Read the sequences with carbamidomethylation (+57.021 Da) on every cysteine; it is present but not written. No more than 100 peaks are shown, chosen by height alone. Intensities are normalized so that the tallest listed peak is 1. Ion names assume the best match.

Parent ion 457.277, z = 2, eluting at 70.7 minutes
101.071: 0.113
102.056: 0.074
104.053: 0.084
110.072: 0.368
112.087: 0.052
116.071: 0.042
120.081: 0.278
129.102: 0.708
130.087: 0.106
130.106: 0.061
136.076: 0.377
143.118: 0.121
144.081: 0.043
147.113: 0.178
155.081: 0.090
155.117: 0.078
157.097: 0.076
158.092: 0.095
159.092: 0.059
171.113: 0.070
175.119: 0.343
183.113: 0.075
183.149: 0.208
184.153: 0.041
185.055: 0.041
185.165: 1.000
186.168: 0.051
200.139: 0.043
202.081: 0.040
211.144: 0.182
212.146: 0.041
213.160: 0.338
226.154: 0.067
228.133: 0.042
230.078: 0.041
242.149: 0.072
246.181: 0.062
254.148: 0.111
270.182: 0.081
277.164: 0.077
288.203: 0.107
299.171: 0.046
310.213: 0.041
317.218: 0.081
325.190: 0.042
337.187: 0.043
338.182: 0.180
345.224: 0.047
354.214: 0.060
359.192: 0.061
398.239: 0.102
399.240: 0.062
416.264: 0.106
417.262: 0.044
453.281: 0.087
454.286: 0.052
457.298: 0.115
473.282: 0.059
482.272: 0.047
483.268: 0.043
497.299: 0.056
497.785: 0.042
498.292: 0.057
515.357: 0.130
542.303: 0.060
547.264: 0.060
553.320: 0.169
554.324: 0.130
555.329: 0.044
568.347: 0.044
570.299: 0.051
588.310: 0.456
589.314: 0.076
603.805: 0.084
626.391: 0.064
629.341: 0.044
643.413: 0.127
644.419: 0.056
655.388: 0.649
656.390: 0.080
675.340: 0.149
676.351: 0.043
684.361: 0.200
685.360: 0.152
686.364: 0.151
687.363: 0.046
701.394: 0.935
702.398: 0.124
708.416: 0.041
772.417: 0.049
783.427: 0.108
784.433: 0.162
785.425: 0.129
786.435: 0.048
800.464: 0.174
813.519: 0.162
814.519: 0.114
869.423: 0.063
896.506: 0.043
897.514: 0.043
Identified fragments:
175.119  y1 +R
288.203  y2 +L
345.224  y3 +G
473.282  y4 +Q
588.310  y5 +S(+27.99)
701.394  y6 +I
800.464  y7 +V
213.160  b2 +LV
158.092  y1-17
570.299  y5-18
684.361  y6-17
185.165  a2
299.171  int QGL
101.071  Imm-Q
112.087  Imm-R-17
186.168  a2 iso1
589.314  y5 iso1
685.360  y6-17 iso1
702.398  y6 iso1
Assignment: LVIS(+27.99)QGLR (confidence 90%)
Modified residues: formylation on S4
Monoisotopic mass: 912.5393 Da
Matched intensity: 34%
Cleavages seen: 7 of 7
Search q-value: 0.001
Protein: Mitochondrial potassium channel ATP-binding subunit (Abcb8, Q9CXJ4)
Location: 250-257
Organism: Mus musculus
Observed mass: 912.539 Da
Order taken from the database: none

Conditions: Origin (species): Mus musculus. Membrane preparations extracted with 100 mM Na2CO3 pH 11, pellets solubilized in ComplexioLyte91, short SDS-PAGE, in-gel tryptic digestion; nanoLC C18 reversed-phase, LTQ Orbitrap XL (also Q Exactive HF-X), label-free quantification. Sample details: genotype: wild type; material: heart; extract: integral membrane fraction (carbonate-extracted); time: adult. Peptides were produced with trypsin as the protease.